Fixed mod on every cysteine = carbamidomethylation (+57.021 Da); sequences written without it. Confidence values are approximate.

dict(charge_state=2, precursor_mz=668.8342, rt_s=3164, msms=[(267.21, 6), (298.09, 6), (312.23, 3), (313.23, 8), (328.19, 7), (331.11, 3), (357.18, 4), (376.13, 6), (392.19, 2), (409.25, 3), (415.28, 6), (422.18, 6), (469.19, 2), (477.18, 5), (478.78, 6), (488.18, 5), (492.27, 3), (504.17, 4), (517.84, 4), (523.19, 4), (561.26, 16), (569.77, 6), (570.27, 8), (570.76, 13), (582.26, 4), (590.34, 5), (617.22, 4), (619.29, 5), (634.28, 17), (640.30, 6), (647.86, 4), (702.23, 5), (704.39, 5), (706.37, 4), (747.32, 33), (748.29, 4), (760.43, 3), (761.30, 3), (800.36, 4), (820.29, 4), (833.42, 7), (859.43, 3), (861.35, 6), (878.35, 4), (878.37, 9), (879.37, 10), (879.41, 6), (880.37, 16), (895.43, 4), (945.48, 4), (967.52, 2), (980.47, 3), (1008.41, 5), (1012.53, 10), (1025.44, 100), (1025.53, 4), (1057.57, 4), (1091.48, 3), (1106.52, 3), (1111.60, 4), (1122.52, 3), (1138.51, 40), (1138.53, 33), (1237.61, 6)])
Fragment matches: y_7 at 747.32, y_8 +M at 878.37, y_9 +F at 1025.44, y_10 +L at 1138.51, y_10++ at 569.77, y_11 +V at 1237.61, y_11++ at 619.29, b_3 +VVL at 312.23, b_5 +FM at 590.34, b_6 +N at 704.39, b_7 +E at 833.42, y_8-NH3 at 861.35, y_9-NH3 at 1008.41, y_10-NH3++ at 561.26, y_10++ iso1 at 570.27
Leading candidate: VVLFMNEENGGK (secure, 99%)
Chemical formula: C58H93N15O19S; Observed mass: 1335.654 Da; Order not fixed by the main ion series: E8-K12

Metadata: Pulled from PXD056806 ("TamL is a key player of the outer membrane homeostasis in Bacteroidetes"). The origin of the sample is Flavobacterium johnsoniae. Peptides were produced with trypsin as the protease. The measurements were made on timsTOF Pro.